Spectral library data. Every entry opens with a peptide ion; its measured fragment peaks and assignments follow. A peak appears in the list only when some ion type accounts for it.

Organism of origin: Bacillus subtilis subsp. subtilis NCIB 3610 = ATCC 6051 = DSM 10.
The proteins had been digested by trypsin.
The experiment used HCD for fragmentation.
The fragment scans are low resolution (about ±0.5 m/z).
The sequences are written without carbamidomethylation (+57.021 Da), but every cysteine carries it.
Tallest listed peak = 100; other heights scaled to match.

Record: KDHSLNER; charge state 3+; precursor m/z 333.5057
[244.1:9] <b2>; [286.1:10] <y2-H2O>; [381.0:10] <b3>; [418.1:100] <y3>; [419.1:16] <y3 iso1>; [435.6:9] <y7++>;
[531.2:27] <y4>; [532.2:7] <y4 iso1>; [618.2:28] <y5>; [619.2:7] <y5 iso1>
Probability correct: 0.99

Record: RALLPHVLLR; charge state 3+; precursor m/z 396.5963
[201.1:26] <y3++>; [228.1:5] <b2>; [271.2:7] <y2-NH3>; [288.1:8] <y2>; [313.2:8] <a3>; [319.4:13] <y5++>;
[341.2:25] <b3>; [344.9:38] <b6++>; [367.9:16] <y6++>; [401.2:40] <y3>; [402.3:8] <y3 iso1>; [426.3:24] <a4>;
[454.3:100] <b4>; [455.2:20] <b4 iso1>; [500.2:63] <y4>; [501.3:15] <y4 iso1>; [551.3:14] <b5>; [552.3:4] <b5 iso1>;
[637.3:25] <y5>; [638.3:8] <y5 iso1>; [688.3:7] <b6>; [734.4:9] <y6>
Probability correct: 0.99

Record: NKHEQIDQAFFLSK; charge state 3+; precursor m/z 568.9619
[226.1:24] <b2-NH3>; [234.2:100] <y2>; [319.2:53] <b5++>; [347.2:68] <y3>; [433.1:40] <b7++>; [494.2:65] <y4>;
[495.2:24] <y4 iso1>; [497.3:19] <b8++>; [509.1:28] <b4>; [533.0:34] <b9++>; [606.2:26] <b10++>; [620.2:20] <b5-NH3>;
[623.3:18] <y5-H2O>; [637.1:38] <b5>; [641.3:80] <y5>; [642.3:23] <y5 iso1>; [712.3:65] <y6>; [713.3:24] <y6 iso1>;
[840.4:32] <y7>; [841.3:17] <y7 iso1>; [955.4:50] <y8>; [956.5:20] <y8 iso1>
Probability correct: 0.99

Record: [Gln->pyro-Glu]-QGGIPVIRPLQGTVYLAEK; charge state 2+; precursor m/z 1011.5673
[226.1:8] <b3>; [276.2:57] <y2>; [339.1:39] <b4>; [347.2:100] <y3>; [436.2:7] <b5>; [460.2:60] <y4>;
[461.3:6] <y4 iso1>; [507.2:14] <a6>; [517.3:6] <b6-H2O>; [535.2:28] <b6>; [623.3:46] <y5>; [624.2:9] <y5 iso1>;
[648.3:14] <b7>; [650.9:13] <b13++>; [700.5:8] <b14++>; [722.3:10] <y6>; [782.0:12] <b15++>; [787.5:11] <b8-NH3>;
[804.4:36] <b8>; [842.6:48] <y15++>; [880.4:11] <y8>; [1002.9:32] <p-H2O++>; [1142.6:22] <b11>; [1143.5:7] <b11 iso1>;
[1199.6:10] <b12>
Probability correct: 0.90